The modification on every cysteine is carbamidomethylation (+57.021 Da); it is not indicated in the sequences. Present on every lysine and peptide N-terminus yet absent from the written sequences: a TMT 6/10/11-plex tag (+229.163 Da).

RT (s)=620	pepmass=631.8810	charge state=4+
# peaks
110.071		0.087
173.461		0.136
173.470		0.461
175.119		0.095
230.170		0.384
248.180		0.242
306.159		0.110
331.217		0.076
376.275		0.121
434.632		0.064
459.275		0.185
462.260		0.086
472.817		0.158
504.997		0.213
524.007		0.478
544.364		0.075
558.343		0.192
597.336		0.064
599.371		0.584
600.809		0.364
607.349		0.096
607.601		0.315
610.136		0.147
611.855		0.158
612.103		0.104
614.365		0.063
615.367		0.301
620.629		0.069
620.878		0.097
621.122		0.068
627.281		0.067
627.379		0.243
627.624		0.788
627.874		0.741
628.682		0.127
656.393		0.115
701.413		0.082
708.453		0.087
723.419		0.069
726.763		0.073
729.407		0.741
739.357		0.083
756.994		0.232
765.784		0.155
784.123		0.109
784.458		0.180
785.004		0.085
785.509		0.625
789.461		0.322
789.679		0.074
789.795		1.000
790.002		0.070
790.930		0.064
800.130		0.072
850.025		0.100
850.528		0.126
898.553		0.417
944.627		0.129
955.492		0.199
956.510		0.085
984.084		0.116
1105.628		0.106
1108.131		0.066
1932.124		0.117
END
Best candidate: TQVGNPEGPNKPNKK [99%]
Modifications: only the fixed ones
Calculated monoisotopic mass: 2523.4944 Da
Mass error: +0.2 ppm
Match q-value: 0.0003
Neutral mass: 2523.495 Da
Annotated peaks: 230.17: tag ion; 331.22: b1; 376.28: y1; 434.63: y5(3+); 459.28: b2; 472.82: y4(2+); 505.00: y7(3+); 524.01: y8(3+); 558.34: b3; 599.37: y10(3+); 615.37: b4; 627.38: precursor-H2O(4+); 627.62: precursor-NH3(4+); 627.87: precursor-NH3(4+) M+1; 656.39: y12(3+); 701.41: a5; 729.41: b5; 756.99: y7(2+); 785.51: y8(2+); 850.03: y9(2+); 850.53: y9(2+) M+1; 898.55: y10(2+); 944.63: y4; 984.08: y12(2+)

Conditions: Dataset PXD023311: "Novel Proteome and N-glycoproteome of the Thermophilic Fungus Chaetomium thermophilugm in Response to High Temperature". Origin (species): Thermochaetoides thermophila. Conditions of this sample: strain: CGMCC 3.17990; material: mycelium; medium: CCM medium; time: 3 days growth; temperature: 30, 50 and 55 °C mixed in one TMT set; fraction: 1. Proteins were subjected to digestion with trypsin. These are HCD spectra acquired on Q Exactive Plus.